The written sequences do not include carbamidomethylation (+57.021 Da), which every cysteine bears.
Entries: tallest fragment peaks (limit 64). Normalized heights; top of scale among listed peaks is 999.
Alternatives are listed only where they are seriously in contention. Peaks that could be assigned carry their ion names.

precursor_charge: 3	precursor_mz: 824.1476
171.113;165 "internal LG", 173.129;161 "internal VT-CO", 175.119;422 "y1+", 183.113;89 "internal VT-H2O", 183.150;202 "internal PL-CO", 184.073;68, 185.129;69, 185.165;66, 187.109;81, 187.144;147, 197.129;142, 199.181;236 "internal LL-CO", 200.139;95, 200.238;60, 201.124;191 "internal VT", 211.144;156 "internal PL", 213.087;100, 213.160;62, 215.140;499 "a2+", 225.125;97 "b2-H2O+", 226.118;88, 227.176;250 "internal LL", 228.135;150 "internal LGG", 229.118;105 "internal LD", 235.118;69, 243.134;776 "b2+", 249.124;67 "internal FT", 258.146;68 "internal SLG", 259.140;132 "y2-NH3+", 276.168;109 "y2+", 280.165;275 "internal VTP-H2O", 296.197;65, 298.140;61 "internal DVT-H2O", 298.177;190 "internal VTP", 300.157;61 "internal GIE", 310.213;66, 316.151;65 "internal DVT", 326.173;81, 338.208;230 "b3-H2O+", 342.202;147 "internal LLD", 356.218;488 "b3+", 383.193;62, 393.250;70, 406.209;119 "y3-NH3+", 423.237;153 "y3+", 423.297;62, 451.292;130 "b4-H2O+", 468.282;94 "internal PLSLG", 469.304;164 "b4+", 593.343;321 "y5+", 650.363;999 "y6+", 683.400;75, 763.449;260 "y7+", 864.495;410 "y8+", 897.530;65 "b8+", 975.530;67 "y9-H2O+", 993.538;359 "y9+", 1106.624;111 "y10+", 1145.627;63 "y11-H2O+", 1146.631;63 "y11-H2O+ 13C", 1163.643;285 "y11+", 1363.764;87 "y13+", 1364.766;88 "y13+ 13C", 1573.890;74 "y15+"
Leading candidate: ELLLLDVTPLSLGIETLGGIFTR
Confidence in the match: 0.99
PTMs: none | Formula: C114H192N26O34 | Theoretical neutral mass: 2469.4094 Da | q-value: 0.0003 | Measured neutral mass: 2469.421 Da | Order not fixed by the main ion series: E1-L2, L5-T8, P9-L10, S11-L12, G19-I20

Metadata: enzyme=trypsin. Tandem mass spectra were obtained by HCD.